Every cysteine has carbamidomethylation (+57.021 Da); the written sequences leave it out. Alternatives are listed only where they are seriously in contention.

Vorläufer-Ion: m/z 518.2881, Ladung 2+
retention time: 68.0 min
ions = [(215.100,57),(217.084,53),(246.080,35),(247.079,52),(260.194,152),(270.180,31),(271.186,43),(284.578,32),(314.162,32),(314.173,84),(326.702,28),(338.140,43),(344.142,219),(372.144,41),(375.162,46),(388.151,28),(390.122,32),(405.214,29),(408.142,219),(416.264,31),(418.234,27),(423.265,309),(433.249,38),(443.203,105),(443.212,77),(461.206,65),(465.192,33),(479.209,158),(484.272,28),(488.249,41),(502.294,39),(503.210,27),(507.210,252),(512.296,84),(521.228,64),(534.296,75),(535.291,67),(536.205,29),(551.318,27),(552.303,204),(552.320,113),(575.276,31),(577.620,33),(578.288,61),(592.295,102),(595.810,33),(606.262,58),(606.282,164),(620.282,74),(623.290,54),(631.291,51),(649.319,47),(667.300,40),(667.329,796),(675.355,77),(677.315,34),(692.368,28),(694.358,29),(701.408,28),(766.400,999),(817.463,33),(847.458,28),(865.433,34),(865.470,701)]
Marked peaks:
766.400: y6
667.329: y5
865.470: y7
423.265: y3
507.210: int VDEY
344.142: int VDE
408.142: int DEY
552.303: y4
260.194: y2
314.173: int VVD
443.212: int VVDE
534.296: y4-H2O
521.228: int DEYL
215.100: int VD
649.319: y5-H2O
270.180: b3
484.272: b5
847.458: y7-H2O
Possible peptides:
- GLVVDEYLK [0.99]
Chemical formula: C48H78N10O15 | Calculated monoisotopic mass: 1034.5648 Da | Intensity explained: 65% | Cleavages seen: 6 of 8 | From protein: Probable NADH-ubiquinone oxidoreductase C3A11.07, mitochondrial (SPAC3A11.07, O14121) | Location: 388-396 | Order taken from the database: G1-L2, L8-K9

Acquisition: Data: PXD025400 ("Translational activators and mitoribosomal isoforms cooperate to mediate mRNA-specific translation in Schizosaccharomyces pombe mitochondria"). Taxonomy: Schizosaccharomyces pombe 927. Recorded for this sample: material: mitochondria; extract: anti-cMyc immunoprecipitate. The proteins were cleaved with trypsin. The instrument used was timsTOF Pro.